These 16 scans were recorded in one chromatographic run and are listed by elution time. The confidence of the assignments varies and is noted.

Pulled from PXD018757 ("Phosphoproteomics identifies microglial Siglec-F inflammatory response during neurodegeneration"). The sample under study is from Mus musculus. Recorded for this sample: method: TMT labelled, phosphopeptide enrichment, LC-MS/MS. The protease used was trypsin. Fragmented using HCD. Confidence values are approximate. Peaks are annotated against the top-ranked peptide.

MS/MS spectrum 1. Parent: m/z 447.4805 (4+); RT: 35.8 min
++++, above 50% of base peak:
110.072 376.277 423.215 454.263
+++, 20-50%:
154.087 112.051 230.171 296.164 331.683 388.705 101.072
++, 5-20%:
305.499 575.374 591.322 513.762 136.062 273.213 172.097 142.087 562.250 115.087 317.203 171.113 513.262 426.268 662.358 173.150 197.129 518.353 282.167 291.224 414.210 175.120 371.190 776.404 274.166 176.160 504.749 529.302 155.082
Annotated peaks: 376.277 [y1], 518.353 [y3], 575.374 [y4], 317.203 [b1], 454.263 [b2], 591.322 [b3], 296.164 [b3^2], 662.358 [b4], 331.683 [b4^2], 776.404 [b5], 388.705 [b5^2], 423.215 [b6-98^2], 562.250 [b8-18^2], 426.268 [a2], 110.072 [imm. H], 230.171 [intact tag]
Proposed peptides: {"[+229.1629]-SHHANS[+79.9663]PTAGAAK[+229.1629]": "very strong"}
Monoisotopic mass: 1785.8929 Da

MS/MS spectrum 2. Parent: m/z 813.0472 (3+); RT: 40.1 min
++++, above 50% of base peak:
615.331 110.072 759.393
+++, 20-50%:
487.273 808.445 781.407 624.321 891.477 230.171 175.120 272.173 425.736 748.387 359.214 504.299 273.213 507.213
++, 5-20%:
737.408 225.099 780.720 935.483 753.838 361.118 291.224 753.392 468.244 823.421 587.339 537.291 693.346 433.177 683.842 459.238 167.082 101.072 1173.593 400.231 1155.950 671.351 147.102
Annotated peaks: 175.120 [y1], 272.173 [y2], 400.231 [y3], 537.291 [y4], 624.321 [y5], 737.408 [y6], 808.445 [y7], 359.214 [b1], 487.273 [b2], 615.331 [b3], 891.477 [y8-64], 781.407 [b5-98], 935.483 [b7-98], 587.339 [a3], 225.099 [SH internal], 101.072 [imm. Q], 110.072 [imm. H], 230.171 [intact tag]
Proposed peptides: {"[+229.1629]-EQQPS[+79.9663]PGPAGSHM[+15.9949]AISHQPR": "strong"}
Monoisotopic mass: 2436.1208 Da

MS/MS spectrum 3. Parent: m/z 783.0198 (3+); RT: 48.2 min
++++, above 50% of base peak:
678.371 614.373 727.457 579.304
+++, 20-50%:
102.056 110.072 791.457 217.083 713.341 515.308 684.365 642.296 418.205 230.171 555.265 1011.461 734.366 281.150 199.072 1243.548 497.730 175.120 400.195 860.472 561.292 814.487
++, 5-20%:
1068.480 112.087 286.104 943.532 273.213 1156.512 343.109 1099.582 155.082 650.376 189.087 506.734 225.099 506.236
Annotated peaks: 175.120 [y1], 579.304 [b3], 678.371 [b4], 791.457 [b5], 418.205 [y4-98], 555.265 [y5-98], 642.296 [y6-98], 713.341 [y7-98], 1011.461 [y10-98], 506.236 [y10-98^2], 1068.480 [y11-98], 561.292 [b3-18], 614.373 [b4-64], 727.457 [b5-64], 814.487 [b6-64], 860.472 [b6-18], 943.532 [b7-64], 650.376 [a4], 155.082 [GP internal], 189.087 [SE-28 internal], 199.072 [SE-18 internal], 217.083 [SE internal], 225.099 [SH internal], 102.056 [imm. E], 110.072 [imm. H], 112.087 [imm. R-17], 230.171 [intact tag]
Proposed peptides: {"[+229.1629]-M[+15.9949]TTVLSESSGPSNASHSSS[+79.9663]R": "weak", "[+229.1629]-M[+15.9949]TTVLSESSGPSNASHS[+79.9663]SSR": "very weak", "[+229.1629]-M[+15.9949]TTVLSESSGPSNASHSS[+79.9663]SR": "very weak"}

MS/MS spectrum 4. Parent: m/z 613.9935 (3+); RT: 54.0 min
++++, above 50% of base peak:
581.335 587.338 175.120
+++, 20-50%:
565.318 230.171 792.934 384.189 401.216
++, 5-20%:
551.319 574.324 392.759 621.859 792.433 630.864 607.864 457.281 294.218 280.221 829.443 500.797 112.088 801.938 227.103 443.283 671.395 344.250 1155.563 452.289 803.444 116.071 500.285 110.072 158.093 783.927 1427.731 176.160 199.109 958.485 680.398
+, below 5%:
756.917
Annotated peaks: 175.120 [y1], 401.216 [y3], 500.285 [y4], 829.443 [y7], 958.485 [y8], 294.218 [b1^2], 158.093 [y1-17], 384.189 [y3-17], 1155.563 [y10-98], 392.759 [b3-98^2], 457.281 [b4-98^2], 500.797 [b5-98^2], 565.318 [b6-98^2], 621.859 [b7-98^2], 671.395 [b8-98^2], 581.335 [parent-98^3], 199.109 [PE-28 internal], 227.103 [PE internal], 112.088 [imm. R-17], 230.171 [intact tag]
Proposed peptides: {"[+229.1629]-K[+229.1629]QS[+79.9663]ESEIVPER": "very strong"}
Monoisotopic mass: 1838.9545 Da

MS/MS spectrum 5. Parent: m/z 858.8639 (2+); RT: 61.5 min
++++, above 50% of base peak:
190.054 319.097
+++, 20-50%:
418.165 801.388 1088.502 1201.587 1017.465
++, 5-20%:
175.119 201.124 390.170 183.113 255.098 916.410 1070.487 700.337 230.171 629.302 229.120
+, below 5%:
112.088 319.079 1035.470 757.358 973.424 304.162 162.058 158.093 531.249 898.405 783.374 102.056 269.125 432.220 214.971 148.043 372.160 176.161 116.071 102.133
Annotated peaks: 175.119 [y1], 304.162 [y2], 432.220 [y3], 190.054 [b1], 319.097 [b2], 418.165 [b3], 531.249 [b4], 158.093 [y1-17], 629.302 [y5-98], 700.337 [y6-98], 801.388 [y7-98], 916.410 [y8-98], 1017.465 [y9-98], 1088.502 [y10-98], 1201.587 [y11-98], 255.098 [b2-64], 162.058 [a1], 390.170 [a3], 201.124 [EV-28 internal], 229.120 [EV internal], 102.056 [imm. E], 112.088 [imm. R-17]
Proposed peptides: {"[+42.0106]-M[+15.9949]EVLATDTAS[+79.9663]QQER": "very strong"}
Monoisotopic mass: 1715.7073 Da

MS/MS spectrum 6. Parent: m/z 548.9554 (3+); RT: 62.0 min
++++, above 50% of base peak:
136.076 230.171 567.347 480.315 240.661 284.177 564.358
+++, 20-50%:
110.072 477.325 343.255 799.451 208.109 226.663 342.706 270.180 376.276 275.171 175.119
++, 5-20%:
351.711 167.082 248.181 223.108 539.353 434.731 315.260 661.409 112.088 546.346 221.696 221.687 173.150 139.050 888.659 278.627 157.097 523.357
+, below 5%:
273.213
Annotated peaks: 376.276 [y1], 477.325 [y2], 564.358 [y3], 661.409 [y4], 343.255 [b1], 480.315 [b2], 240.661 [b2^2], 567.347 [b3], 284.177 [b3^2], 546.346 [y3-18], 275.171 [b3-18^2], 315.260 [a1], 539.353 [a3], 110.072 [imm. H], 136.076 [imm. Y], 230.171 [intact tag]
Proposed peptides: {"[+229.1629]-LHSYSS[+79.9663]PSTK[+229.1629]": "weak", "[+229.1629]-LHSYS[+79.9663]SPSTK[+229.1629]": "very weak"}

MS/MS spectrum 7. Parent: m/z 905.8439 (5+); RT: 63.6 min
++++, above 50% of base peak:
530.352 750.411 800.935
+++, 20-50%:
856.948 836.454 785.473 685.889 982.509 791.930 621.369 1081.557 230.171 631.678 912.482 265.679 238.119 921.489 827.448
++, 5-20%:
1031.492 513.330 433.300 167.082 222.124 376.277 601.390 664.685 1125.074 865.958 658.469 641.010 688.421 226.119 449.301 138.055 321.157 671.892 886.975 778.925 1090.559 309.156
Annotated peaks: 376.277 [y1], 433.300 [y2], 530.352 [y3], 265.679 [y3^2], 601.390 [y4], 688.421 [y5], 785.473 [y6], 1031.492 [y17^2], 658.469 [b2], 449.301 [b5^2], 513.330 [b6^2], 621.369 [b8^2], 685.889 [b9^2], 750.411 [b10^2], 800.935 [b11^2], 836.454 [b12^2], 886.975 [b13^2], 982.509 [y17-98^2], 1081.557 [y19-98^2], 1125.074 [y20-98^2], 791.930 [b11-18^2], 827.448 [b12-18^2], 921.489 [b14-98^2], 226.119 [PQ internal], 230.171 [intact tag]
Proposed peptides: {"[+229.1629]-AK[+229.1629]PAAQSEEETATS[+79.9663]PAASPTPQSAERS[+79.9663]PSQEPSAPGK[+229.1629]": "weak", "[+229.1629]-AK[+229.1629]PAAQSEEETATS[+79.9663]PAASPTPQSAERSPS[+79.9663]QEPSAPGK[+229.1629]": "very weak", "[+229.1629]-AK[+229.1629]PAAQSEEETATS[+79.9663]PAASPTPQS[+79.9663]AERSPSQEPSAPGK[+229.1629]": "very weak", "[+229.1629]-AK[+229.1629]PAAQSEEETATSPAAS[+79.9663]PTPQSAERS[+79.9663]PSQEPSAPGK[+229.1629]": "very weak"}

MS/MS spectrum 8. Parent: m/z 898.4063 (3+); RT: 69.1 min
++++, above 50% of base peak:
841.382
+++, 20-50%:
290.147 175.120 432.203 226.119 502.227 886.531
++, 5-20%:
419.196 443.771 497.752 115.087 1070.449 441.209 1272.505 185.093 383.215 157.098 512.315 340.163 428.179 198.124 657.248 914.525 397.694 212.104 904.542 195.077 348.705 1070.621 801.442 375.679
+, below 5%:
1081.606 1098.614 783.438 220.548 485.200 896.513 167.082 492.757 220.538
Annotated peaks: 175.120 [y1], 290.147 [y2], 502.227 [y4], 841.382 [y7], 1070.449 [y10], 1272.505 [y12], 485.200 [y4-17], 512.315 [b3-98], 397.694 [b5-18^2], 801.442 [b6-98], 441.209 [b6-18^2], 914.525 [b7-98], 497.752 [b7-18^2], 1098.614 [b9-98], 157.098 [PS-28 internal], 167.082 [PS-18 internal], 185.093 [PS internal], 198.124 [PQ-28 internal], 212.104 [PN internal], 226.119 [PQ internal], 340.163 [PNQ internal], 428.179 [PQSD internal]
Proposed peptides: {"[+229.1629]-RGS[+79.9663]TTSIPSPQSDGGDPNQPDDR": "very weak", "[+229.1629]-RGSTTS[+79.9663]IPSPQSDGGDPNQPDDR": "very weak", "[+229.1629]-RGSTTSIPS[+79.9663]PQSDGGDPNQPDDR": "very weak", "[+229.1629]-RGSTT[+79.9663]SIPSPQSDGGDPNQPDDR": "very weak"}

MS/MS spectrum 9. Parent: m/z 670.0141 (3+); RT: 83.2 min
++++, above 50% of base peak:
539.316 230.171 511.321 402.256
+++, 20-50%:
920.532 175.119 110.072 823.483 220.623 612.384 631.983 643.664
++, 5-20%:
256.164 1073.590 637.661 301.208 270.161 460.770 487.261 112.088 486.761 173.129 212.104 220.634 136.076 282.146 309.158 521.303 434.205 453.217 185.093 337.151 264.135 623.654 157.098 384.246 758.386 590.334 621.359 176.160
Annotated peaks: 175.119 [y1], 612.384 [y5], 823.483 [y7], 920.532 [y8], 460.770 [y8^2], 301.208 [b1], 402.256 [b2], 539.316 [b3], 270.161 [b3^2], 384.246 [b2-18], 521.303 [b3-18], 511.321 [a3], 157.098 [PS-28 internal], 185.093 [PS internal], 212.104 [PN internal], 264.135 [PPS-18 internal], 282.146 [PPS internal], 309.158 [PPN internal], 110.072 [imm. H], 112.088 [imm. R-17], 230.171 [intact tag]
Proposed peptides: {"[+229.1629]-ATHPPSST[+79.9663]PPNPLLNR": "weak", "[+229.1629]-ATHPPS[+79.9663]STPPNPLLNR": "very weak", "[+229.1629]-ATHPPSS[+79.9663]TPPNPLLNR": "very weak"}

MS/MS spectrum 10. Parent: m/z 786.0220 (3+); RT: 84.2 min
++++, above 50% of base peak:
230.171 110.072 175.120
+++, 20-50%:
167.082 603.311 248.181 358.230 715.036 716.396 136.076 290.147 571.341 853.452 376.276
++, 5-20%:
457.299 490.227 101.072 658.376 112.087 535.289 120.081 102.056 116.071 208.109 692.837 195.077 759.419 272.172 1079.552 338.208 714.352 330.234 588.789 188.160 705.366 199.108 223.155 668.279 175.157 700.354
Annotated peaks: 175.120 [y1], 290.147 [y2], 490.227 [y4], 603.311 [y5], 716.396 [y6], 853.452 [y7], 1079.552 [y9], 358.230 [b1], 457.299 [b2], 571.341 [b3], 658.376 [b4], 759.419 [b5], 330.234 [a1], 101.072 [imm. Q], 102.056 [imm. E], 110.072 [imm. H], 112.087 [imm. R-17], 230.171 [intact tag]
Proposed peptides: {"[+229.1629]-QVNSTSS[+79.9663]PS[+79.9663]PEHLLAEDR": "weak", "[+229.1629]-QVNSTS[+79.9663]S[+79.9663]PSPEHLLAEDR": "very weak", "[+229.1629]-QVNSTS[+79.9663]SPS[+79.9663]PEHLLAEDR": "very weak"}

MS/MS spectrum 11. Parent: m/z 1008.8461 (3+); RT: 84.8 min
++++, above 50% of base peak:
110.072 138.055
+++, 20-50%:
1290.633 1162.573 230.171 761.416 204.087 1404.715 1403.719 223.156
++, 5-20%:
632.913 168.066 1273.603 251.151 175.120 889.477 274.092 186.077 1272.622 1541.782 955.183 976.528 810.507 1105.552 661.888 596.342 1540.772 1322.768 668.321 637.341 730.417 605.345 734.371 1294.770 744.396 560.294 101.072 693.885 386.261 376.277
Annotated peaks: 175.120 [y1], 761.416 [y7], 889.477 [y8], 1105.552 [y10], 1162.573 [y11], 1290.633 [y12], 1403.719 [y13], 1540.772 [y14], 744.396 [y7-17], 1272.622 [y12-18], 1273.603 [y12-17], 637.341 [b9-98^2], 693.885 [b10-98^2], 223.156 [LH-28 internal], 251.151 [LH internal], 101.072 [imm. Q], 110.072 [imm. H], 230.171 [intact tag], 1404.715 [y13 iso1], 1541.782 [y14 iso1]
Proposed peptides: {"[+229.1629]-LRS[+79.9663]M[+15.9949]QELSTLHIQGSEQPSLTTSR": "weak", "[+229.1629]-LRSM[+15.9949]QELS[+79.9663]TLHIQGSEQPSLTTSR": "very weak", "[+229.1629]-LRSM[+15.9949]QELST[+79.9663]LHIQGSEQPSLTTSR": "very weak"}

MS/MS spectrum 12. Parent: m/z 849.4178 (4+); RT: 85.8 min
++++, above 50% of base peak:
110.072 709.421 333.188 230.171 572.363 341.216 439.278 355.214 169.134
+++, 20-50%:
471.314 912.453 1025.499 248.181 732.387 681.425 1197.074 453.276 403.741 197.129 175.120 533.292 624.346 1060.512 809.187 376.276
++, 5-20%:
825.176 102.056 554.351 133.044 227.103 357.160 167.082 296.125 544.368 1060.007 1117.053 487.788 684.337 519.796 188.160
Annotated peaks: 175.120 [y1], 333.188 [y3], 732.387 [y12^2], 912.453 [y16^2], 1025.499 [y18^2], 471.314 [b2], 572.363 [b3], 709.421 [b4], 355.214 [b4^2], 403.741 [b5^2], 453.276 [b6^2], 533.292 [b7^2], 1060.007 [y19-98^2], 554.351 [b3-18], 624.346 [b9-98^2], 544.368 [a3], 681.425 [a4], 169.134 [PV-28 internal], 197.129 [PV internal], 227.103 [PE internal], 357.160 [PVC[+57.0215] internal], 102.056 [imm. E], 110.072 [imm. H], 133.044 [imm. C(cam)], 230.171 [intact tag], 1060.512 [y19-98^2 iso1]
Proposed peptides: {"[+229.1629]-LQTHPVC[+57.0215]LS[+79.9663]PESSADNSGK[+229.1629]ELSADASR": "strong"}
Monoisotopic mass: 3393.6278 Da

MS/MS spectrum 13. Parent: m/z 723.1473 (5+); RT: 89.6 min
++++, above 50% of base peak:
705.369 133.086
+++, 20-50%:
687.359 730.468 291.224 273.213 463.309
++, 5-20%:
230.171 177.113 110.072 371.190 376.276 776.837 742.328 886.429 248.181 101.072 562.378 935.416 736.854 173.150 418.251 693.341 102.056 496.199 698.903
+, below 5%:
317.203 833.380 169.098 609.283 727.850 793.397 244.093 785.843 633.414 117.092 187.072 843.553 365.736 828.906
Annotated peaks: 376.276 [y1], 463.309 [y2], 562.378 [y3], 633.414 [y4], 730.468 [y5], 365.736 [y5^2], 843.553 [y6], 317.203 [b1], 418.251 [b2], 742.328 [b10^2], 785.843 [b11^2], 935.416 [b14^2], 693.341 [b10-98^2], 736.854 [b11-98^2], 776.837 [b11-18^2], 793.397 [b12-98^2], 833.380 [b12-18^2], 886.429 [b14-98^2], 496.199 [PTC[+57.0215]H internal], 609.283 [PTC[+57.0215]HL internal], 101.072 [imm. Q], 102.056 [imm. E], 110.072 [imm. H], 230.171 [intact tag]
Proposed peptides: {"[+229.1629]-STPS[+79.9663]WQRSEDSLADQM[+15.9949]EPTC[+57.0215]HLPAVSK[+229.1629]": "weak", "[+229.1629]-STPSWQRS[+79.9663]EDSLADQM[+15.9949]EPTC[+57.0215]HLPAVSK[+229.1629]": "very weak", "[+229.1629]-ST[+79.9663]PSWQRSEDSLADQM[+15.9949]EPTC[+57.0215]HLPAVSK[+229.1629]": "very weak"}

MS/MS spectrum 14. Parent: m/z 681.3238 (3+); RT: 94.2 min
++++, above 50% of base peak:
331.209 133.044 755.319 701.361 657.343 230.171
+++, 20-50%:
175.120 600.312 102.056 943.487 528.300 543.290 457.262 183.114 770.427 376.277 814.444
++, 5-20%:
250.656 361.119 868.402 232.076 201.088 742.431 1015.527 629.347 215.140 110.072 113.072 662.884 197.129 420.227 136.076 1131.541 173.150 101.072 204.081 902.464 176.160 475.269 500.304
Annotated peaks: 175.120 [y1], 331.209 [y3], 543.290 [y5], 600.312 [y6], 701.361 [y7], 814.444 [y8], 943.487 [y9], 755.319 [b5], 868.402 [b6], 457.262 [b3-98], 528.300 [b4-98], 657.343 [b5-98], 770.427 [b6-98], 197.129 [IT-18 internal], 201.088 [AE internal], 204.081 [C[+57.0215]A-28 internal], 215.140 [IT internal], 232.076 [C[+57.0215]A internal], 361.119 [C[+57.0215]AE internal], 102.056 [imm. E], 133.044 [imm. C(cam)], 230.171 [intact tag]
Proposed peptides: {"[+229.1629]-TGS[+79.9663]AELC[+57.0215]AEITGPDGVR": "moderate", "[+229.1629]-T[+79.9663]GSAELC[+57.0215]AEITGPDGVR": "very weak"}

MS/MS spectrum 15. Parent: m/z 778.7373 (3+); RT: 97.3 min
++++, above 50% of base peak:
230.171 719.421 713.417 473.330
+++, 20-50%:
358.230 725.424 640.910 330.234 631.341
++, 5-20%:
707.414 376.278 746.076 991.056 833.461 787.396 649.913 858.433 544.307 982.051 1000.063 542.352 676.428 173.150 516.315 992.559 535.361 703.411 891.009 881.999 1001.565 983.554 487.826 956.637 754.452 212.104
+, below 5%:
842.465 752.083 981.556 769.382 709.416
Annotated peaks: 376.278 [y1], 473.330 [y2], 725.424 [y9^2], 358.230 [b1], 544.307 [b2], 631.341 [b3], 542.352 [y3-98], 956.637 [y5-98], 535.361 [y6-98^2], 640.910 [y8-98^2], 676.428 [y9-98^2], 787.396 [b5-98], 858.433 [b6-98], 330.234 [a1], 516.315 [a2], 746.076 [parent-98^3], 212.104 [PN internal], 230.171 [intact tag]
Proposed peptides: {"[+229.1629]-QWSSS[+79.9663]APNLGK[+229.1629]S[+79.9663]PK[+229.1629]": "weak", "[+229.1629]-QWSS[+79.9663]SAPNLGK[+229.1629]S[+79.9663]PK[+229.1629]": "very weak"}

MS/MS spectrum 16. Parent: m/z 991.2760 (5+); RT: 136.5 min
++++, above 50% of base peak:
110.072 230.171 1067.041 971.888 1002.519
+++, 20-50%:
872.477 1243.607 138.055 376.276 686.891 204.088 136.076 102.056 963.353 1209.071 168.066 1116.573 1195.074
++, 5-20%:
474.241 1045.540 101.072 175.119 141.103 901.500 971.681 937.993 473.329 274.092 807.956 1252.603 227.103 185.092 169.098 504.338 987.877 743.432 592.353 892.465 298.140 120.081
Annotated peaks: 376.276 [y1], 504.338 [y2], 901.500 [y5], 474.241 [b2], 686.891 [b8^2], 743.432 [b9^2], 807.956 [b10^2], 872.477 [b11^2], 937.993 [b12^2], 1002.519 [b13^2], 1067.041 [b14^2], 1116.573 [b15^2], 1195.074 [y16-98^2], 1243.607 [y17-98^2], 971.681 [parent-98^5], 987.877 [parent-17^5], 101.072 [imm. Q], 102.056 [imm. E], 110.072 [imm. H], 120.081 [imm. F], 136.076 [imm. Y], 230.171 [intact tag]
Proposed peptides: {"[+229.1629]-EDVIEK[+229.1629]AELEEMEEVHPS[+79.9663]DEEEEETK[+229.1629]AESFYQK[+229.1629]": "weak", "[+229.1629]-EDVIEK[+229.1629]AELEEMEEVHPSDEEEEET[+79.9663]K[+229.1629]AESFYQK[+229.1629]": "very weak", "[+229.1629]-EDVIEK[+229.1629]AELEEMEEVHPSDEEEEETK[+229.1629]AESFY[+79.9663]QK[+229.1629]": "very weak", "[+229.1629]-EDVIEK[+229.1629]AELEEMEEVHPSDEEEEETK[+229.1629]AES[+79.9663]FYQK[+229.1629]": "very weak"}